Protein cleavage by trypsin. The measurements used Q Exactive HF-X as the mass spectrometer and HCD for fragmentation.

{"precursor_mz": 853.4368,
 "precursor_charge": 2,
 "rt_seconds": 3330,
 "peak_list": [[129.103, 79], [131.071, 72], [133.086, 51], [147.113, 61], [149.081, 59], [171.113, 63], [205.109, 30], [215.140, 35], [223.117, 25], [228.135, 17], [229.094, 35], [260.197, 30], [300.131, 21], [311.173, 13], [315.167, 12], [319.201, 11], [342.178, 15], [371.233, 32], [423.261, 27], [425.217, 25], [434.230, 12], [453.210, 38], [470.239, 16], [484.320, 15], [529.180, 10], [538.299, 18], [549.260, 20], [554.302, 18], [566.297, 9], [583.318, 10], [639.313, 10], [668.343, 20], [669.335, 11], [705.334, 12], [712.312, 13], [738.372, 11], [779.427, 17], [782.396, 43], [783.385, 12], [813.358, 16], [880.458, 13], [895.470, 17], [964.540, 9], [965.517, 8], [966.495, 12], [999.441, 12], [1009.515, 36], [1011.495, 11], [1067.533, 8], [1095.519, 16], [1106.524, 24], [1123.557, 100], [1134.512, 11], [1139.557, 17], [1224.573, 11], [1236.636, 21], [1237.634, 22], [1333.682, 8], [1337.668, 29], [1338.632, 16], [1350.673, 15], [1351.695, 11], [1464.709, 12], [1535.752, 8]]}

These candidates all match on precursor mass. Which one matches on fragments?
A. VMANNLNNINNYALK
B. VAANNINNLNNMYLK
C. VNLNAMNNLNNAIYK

It's B: VAANNINNLNNMYLK.

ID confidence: 99%
Fragment ions: 1123.557 = y9+, 129.103 = y1-H2O+, 171.113 = b2+, 147.113 = y1+, 782.396 = y6+, 453.210 = b5-NH3+, 1009.515 = y8+, 260.197 = y2+, 423.261 = y3+, 1106.524 = y9-NH3+, 1237.634 = y10+ isotope, 1236.636 = y10+, 300.131 = internal ANN, 668.343 = y5+, 554.302 = y4+, 895.470 = y7+, 470.239 = b5+, 1350.673 = y11+, 342.178 = internal NNI, 1464.709 = y12+, 583.318 = b6+, 566.297 = b6-NH3+, 1535.752 = y13+